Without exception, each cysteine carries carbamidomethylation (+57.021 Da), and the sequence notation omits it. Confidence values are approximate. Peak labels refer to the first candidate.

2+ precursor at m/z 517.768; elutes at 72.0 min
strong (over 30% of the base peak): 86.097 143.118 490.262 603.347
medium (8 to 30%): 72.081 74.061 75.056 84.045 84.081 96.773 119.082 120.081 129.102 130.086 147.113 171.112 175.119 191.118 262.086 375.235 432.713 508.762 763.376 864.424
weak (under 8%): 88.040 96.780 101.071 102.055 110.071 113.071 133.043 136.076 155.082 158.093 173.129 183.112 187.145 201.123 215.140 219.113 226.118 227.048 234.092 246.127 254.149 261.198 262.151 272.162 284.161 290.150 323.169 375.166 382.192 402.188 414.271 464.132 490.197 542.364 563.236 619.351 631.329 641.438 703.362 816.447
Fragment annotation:
imm. T	74.061
imm. L/I	86.097
imm. D	88.040
imm. C(cam)	133.043
a2	143.118
y1-NH3	158.093
b2	171.112
int. LS-CO	173.129
y1	175.119
int. LS-H2O	183.112
int. IT-CO	187.145
int. LS	201.123
int. IT	215.140
int. TC-CO	234.092
b3-H2O	254.149
int. TC	262.086
y2	262.151
b3	272.162
y3	375.235
y6^2+	382.192
y7^2+	432.713
int. TCID	490.197
y4	490.262
parent-H2O^2+	508.762
y5	603.347
y6	763.376
y7	864.424
Possible peptides:
  GITCIDLSR - confident
Mods: only the fixed ones; Formula: C42H75N13O15S; Monoisotopic mass: 1033.5226 Da; Matched intensity: 66%; Bonds covered: 7 of 8; From protein: Intermembrane phospholipid transport system binding protein MlaB (mlaB, P64602); Residues: 38-46; Organism: Escherichia coli; Order taken from the database: G1-I2

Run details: Organisms in this study: Escherichia coli and Bacillus subtilis subsp. subtilis 6051-HGW. Recorded for this sample: strain: K12; material: cells; medium: M9 minimal medium with glucose; treatment: glucose-2-13C labeling; dose: 0% 13C2 glucose (natural abundance). Proteins were digested with trypsin. Which instrument and fragmentation? Q Exactive Plus and HCD.